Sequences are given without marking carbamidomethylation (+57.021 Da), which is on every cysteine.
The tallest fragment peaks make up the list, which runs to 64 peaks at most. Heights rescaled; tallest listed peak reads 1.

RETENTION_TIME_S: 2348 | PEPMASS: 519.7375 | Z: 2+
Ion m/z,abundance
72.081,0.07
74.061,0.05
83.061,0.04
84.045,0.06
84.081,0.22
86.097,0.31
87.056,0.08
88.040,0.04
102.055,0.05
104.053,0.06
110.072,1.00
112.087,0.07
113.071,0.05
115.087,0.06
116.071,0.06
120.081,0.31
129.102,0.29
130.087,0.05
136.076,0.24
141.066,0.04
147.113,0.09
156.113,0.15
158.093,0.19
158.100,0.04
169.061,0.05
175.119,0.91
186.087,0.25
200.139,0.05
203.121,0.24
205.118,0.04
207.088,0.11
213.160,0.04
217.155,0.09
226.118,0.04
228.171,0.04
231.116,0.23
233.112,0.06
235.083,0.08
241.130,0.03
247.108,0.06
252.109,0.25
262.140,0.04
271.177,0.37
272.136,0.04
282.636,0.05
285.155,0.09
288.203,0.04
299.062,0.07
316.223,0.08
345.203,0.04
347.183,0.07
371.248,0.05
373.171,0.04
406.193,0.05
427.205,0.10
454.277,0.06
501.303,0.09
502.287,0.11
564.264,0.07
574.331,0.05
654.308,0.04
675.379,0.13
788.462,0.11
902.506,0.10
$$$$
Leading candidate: no confident match
Neutral mass: 1037.460 Da

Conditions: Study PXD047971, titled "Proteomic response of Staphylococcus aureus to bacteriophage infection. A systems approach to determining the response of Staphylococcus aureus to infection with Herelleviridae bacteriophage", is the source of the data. The sample material stems from Staphylococcus aureus. Sample details: strain: SA191REV (sequence type 239); material: cells; medium: LB. The protease used was trypsin. Acquisition instrument: Q Exactive HF.